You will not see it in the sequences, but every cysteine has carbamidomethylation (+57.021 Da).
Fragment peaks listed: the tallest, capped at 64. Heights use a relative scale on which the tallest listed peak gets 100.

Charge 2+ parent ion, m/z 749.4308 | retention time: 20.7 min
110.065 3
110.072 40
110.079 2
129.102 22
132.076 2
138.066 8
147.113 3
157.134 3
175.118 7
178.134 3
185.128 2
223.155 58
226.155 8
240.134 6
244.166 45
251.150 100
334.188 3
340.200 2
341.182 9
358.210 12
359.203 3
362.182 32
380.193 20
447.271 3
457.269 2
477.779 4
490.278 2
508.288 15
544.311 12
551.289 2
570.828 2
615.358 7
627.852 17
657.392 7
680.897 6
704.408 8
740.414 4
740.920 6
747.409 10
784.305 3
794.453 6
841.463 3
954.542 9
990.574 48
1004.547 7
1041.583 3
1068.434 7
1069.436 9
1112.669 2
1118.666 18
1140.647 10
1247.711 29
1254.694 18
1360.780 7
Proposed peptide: HLEKPVHISVNPK, probability 0.99
Modified residues: none | Elemental formula: C68H112N20O18 | Calculated mass: 1496.8463 Da | Neutral mass: 1496.847 Da | Residues whose order the peaks leave open: P5-V6
Fragment matches: immonium H = 110.072, y1-H2O = 129.102, y1 = 147.113, a2 = 223.155, y2-H2O = 226.155, y2 = 244.166, b2 = 251.150, int(PVH) = 334.188, y3-H2O = 340.200, y3-NH3 = 341.182, y3 = 358.210, b3-H2O = 362.182, b3 = 380.193, int(PVHI) = 447.271, b8++ = 477.779, b4-H2O = 490.278, b4 = 508.288, y5 = 544.311, b10++ = 570.828, y11-H2O++ = 615.358, b11++ = 627.852, y6 = 657.392, y12++ = 680.897, b6 = 704.408, precursor-H2O++ = 740.414, precursor-NH3++ = 740.920, y7 = 794.453, b7 = 841.463, b8 = 954.542, y9 = 990.574, b9 = 1041.583, y10 = 1118.666, b10 = 1140.647, y11 = 1247.711, b11 = 1254.694, y12 = 1360.780

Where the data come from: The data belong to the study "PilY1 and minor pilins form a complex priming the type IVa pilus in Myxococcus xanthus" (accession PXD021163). This one is from Myxococcus xanthus DK 1622. Conditions of this sample: strain: DK1622 derivative. The protease used was trypsin. MS used: Q Exactive.